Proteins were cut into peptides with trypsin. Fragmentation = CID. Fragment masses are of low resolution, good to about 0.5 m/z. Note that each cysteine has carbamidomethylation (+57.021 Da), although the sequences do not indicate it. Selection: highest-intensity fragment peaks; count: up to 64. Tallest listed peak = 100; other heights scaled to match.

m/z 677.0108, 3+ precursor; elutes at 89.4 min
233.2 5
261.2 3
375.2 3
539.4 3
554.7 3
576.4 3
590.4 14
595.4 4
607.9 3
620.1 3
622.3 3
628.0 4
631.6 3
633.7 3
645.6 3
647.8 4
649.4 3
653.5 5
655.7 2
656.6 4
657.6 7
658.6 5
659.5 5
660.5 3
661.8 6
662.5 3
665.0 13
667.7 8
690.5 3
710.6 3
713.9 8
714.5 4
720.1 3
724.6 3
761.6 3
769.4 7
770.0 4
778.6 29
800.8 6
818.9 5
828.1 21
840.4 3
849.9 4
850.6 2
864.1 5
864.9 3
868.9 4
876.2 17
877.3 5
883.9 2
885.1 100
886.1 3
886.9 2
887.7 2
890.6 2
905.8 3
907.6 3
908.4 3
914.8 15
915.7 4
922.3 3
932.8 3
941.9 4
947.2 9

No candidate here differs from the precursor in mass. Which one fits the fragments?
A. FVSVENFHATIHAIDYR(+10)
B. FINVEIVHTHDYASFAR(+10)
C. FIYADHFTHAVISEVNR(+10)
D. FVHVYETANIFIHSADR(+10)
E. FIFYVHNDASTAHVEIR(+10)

Answer B: FINVEIVHTHDYASFAR(+10).

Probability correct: 0.99
Interpreted peaks: 261.2 -> b(2) | 375.2 -> b(3) | 590.4 -> y(15)+++ | 713.9 -> y(12)++ | 778.6 -> y(13)++ | 828.1 -> y(14)++ | 876.2 -> y(15)-H2O++ | 885.1 -> y(15)++ | 914.8 -> b(16)-NH3++